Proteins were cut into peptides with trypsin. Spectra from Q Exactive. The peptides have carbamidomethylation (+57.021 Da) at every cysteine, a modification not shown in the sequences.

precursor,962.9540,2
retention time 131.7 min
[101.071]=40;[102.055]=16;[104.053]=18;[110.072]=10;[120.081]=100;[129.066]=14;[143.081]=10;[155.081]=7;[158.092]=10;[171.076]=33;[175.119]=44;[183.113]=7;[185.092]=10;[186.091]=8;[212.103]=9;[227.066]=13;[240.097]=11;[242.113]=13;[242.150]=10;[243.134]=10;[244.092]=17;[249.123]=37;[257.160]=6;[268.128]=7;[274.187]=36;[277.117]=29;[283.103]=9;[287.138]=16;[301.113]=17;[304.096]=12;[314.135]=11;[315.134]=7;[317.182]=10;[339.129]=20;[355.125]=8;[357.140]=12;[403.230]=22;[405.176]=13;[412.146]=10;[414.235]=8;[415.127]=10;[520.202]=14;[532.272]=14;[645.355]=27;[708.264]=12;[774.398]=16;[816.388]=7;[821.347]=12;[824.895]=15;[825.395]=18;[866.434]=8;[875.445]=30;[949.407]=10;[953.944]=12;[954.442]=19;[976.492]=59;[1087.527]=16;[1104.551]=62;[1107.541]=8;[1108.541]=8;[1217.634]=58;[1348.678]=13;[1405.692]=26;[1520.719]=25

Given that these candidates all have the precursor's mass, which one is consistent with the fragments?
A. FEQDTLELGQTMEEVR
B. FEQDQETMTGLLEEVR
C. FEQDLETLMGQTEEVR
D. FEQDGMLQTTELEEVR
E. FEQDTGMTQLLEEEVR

D, FEQDGMLQTTELEEVR. b and y ions matched to peaks: 10 for A, 11 for B, 10 for C, 20 for D and 11 for E.

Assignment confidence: 99%
Annotated peaks: y1 175.119; y2 274.187; y3 403.230; y4 532.272; y5 645.355; y6 774.398; y7 875.445; y8 976.492; y9 1104.551; y10 1217.634; y11 1348.678; y12 1405.692; y13 1520.719; y14++ 824.895; b2 277.117; b3 405.176; b4 520.202; b6 708.264; b7 821.347; b8 949.407; y1-NH3 158.092; y2-NH3 257.160; y9-NH3 1087.527; y14-NH3++ 816.388; a2 249.123; parent-H2O++ 953.944; parent-NH3++ 954.442; int(LQ) 242.150; int(EL) 243.134; int(QD) 244.092; int(QDG) 301.113; int(DGM) 304.096; Q immonium 101.071; E immonium 102.055; M immonium 104.053; F immonium 120.081; y14++ 13C 825.395